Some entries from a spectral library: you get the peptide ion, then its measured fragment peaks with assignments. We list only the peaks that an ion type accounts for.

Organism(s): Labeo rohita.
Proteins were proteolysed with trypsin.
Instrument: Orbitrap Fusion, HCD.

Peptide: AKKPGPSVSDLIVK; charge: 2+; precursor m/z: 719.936
129.101  100 = y1-H2O
130.085  6 = y1-NH3
147.112  12 = y1
200.138  37 = b2
246.179  11 = y2
328.232  10 = b3
472.343  7 = y4
556.314  6 = y11^2+
620.365  25 = y12^2+
957.554  5 = y9
967.520  6 = b10
1014.578  6 = y10
1111.625  90 = y11
1193.668  5 = b12
1292.742  6 = b13
Match confidence: almost certain, 99%

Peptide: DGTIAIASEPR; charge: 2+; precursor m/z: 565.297
175.118  18 = y1
255.143  12 = y2-NH3
256.091  27 = b3-H2O
272.170  39 = y2
274.102  31 = b3
369.175  12 = b4-H2O
440.211  12 = b5-H2O
458.222  13 = b5
488.243  18 = y4
559.279  62 = y5
672.362  57 = y6
729.374  11 = b8
743.399  100 = y7
856.484  21 = y8
Match confidence: almost certain, 99%

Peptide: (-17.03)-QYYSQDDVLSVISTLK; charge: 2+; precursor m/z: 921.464
129.101  12 = y1-H2O
136.074  100 = immonium Y
147.112  11 = y1
198.086  10 = int SQ-H2O
216.095  15 = int SQ
247.103  9 = a2
260.194  15 = y2
359.117  13 = int QDD
361.244  17 = y3
438.163  26 = b3
446.150  21 = int SQDD
448.272  53 = y4
525.191  15 = b4
561.355  41 = y5
660.422  11 = y6
747.455  47 = y7
860.538  42 = y8
1074.644  15 = y10
1189.653  37 = y11
Match confidence: almost certain, 99%